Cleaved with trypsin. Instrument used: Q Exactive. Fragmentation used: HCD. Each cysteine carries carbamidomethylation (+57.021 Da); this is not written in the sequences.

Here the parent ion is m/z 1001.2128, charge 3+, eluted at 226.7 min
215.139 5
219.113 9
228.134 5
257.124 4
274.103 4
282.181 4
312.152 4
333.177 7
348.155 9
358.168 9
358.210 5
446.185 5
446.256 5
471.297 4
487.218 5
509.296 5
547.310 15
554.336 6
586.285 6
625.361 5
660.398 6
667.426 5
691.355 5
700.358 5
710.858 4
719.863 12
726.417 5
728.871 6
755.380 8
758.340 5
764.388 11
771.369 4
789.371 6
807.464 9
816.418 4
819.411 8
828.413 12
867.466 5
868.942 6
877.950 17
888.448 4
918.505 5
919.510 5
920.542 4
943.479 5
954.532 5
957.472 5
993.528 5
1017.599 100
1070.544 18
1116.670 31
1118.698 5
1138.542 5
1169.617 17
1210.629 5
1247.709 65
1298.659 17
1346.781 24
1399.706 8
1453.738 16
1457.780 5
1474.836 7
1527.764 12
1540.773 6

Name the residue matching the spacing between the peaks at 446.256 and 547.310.
Difference 101.054, in line with threonine (T) (residue mass 101.048).

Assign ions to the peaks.
y3+ +GEK 333.177; y4+ +I 446.256; y5+ +T 547.310; y6+ +I 660.398; y7+ +F 807.464; y8+ +L 920.542; y9+ +P 1017.599; y9++ 509.296; y10+ +V 1116.670; y11+ +M 1247.709; y12+ +V 1346.781; y13+ +Q 1474.836; b3+ +GDT 274.103; b5+ +AT 446.185; b9+ 789.371; b11+ +PA 957.472; b12+ +I 1070.544; b13+ +V 1169.617; b14+ +E 1298.659; b15+ +T 1399.706; b15++ 700.358; b16++ +G 728.871; b17+ +A 1527.764; b17++ 764.388; b18++ +Q 828.413; b19++ +V 877.950; b20++ +M 943.479; b9-H2O+ 771.369; b15-H2O++ 691.355; b16-H2O++ 719.863; b17-H2O++ 755.380; b18-H2O++ 819.411; b19-H2O++ 868.942; int IT 215.139; int QV 228.134; int GAQ 257.124; int PAI 282.181; int PLF 358.210; int PLFI 471.297

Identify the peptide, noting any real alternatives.
GDTATGGTKPAIVETGAQVMVPLFITIGEK
Assignment confidence: very likely
Runners-up: none

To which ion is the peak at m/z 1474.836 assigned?
m/z 1474.836 represents y13+, namely the last 13 residues (QVMVPLFITIGEK), charge 1+.